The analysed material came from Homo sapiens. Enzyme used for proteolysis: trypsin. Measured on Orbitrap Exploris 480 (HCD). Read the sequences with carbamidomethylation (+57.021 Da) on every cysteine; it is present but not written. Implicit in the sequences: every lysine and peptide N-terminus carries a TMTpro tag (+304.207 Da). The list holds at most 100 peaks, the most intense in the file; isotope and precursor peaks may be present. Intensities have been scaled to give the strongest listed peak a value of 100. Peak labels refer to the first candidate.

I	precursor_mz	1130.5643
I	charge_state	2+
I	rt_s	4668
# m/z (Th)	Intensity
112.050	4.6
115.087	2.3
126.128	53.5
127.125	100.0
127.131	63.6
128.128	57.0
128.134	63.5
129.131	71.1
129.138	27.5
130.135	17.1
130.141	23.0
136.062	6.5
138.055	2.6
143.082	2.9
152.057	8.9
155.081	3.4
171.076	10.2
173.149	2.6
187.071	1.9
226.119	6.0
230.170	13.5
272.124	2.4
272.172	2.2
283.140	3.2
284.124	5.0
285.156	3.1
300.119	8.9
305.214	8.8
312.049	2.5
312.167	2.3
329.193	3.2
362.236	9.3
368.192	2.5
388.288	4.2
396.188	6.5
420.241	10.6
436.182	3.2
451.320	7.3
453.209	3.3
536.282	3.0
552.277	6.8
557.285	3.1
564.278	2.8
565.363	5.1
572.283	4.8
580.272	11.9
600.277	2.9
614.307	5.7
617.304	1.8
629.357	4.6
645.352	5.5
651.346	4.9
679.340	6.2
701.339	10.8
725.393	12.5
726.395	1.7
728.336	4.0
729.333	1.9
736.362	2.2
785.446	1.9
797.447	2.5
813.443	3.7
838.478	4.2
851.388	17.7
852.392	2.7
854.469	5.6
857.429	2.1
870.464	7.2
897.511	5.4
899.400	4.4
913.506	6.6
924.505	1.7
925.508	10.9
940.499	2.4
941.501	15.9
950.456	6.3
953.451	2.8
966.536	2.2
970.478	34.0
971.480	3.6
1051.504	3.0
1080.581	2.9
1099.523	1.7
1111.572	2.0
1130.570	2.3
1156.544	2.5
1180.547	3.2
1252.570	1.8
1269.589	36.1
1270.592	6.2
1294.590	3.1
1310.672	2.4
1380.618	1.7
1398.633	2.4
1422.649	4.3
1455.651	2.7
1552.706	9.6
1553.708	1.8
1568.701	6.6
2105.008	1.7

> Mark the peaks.
451.320 → y1
565.363 → y2
725.393 → y3
838.478 → y4
966.536 → y5
1080.581 → y6
1310.672 → y8
420.241 → b1
580.272 → b2
679.340 → b3
736.362 → b4
851.388 → b5
950.456 → b6
1051.504 → b7
1180.547 → b8
1294.590 → b9
1422.649 → b10
552.277 → a2
651.346 → a3
1130.570 → precursor 2+
272.124 → internal-VGD
305.214 → intact tag
126.128 → reporter
127.125 → reporter
127.131 → reporter
128.128 → reporter
128.134 → reporter
129.131 → reporter
129.138 → reporter
130.135 → reporter
130.141 → reporter
726.395 → y3 isotope
852.392 → b5 isotope

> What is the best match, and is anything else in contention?
DCVGDVTENQICNK (confidence 99%)

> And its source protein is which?
Thrombospondin-1 (THBS1, P07996), residues 530 to 543.

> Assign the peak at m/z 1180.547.
The ion b8 gives the peak at m/z 1180.547; it corresponds to the first 8 residues (DCVGDVTE), charge 1+.

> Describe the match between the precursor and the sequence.
Expected m/z 1130.5633; deviation +0.9 ppm.

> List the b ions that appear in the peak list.
b1, b2, b3, b4, b5, b6, b7, b8, b9 and b10.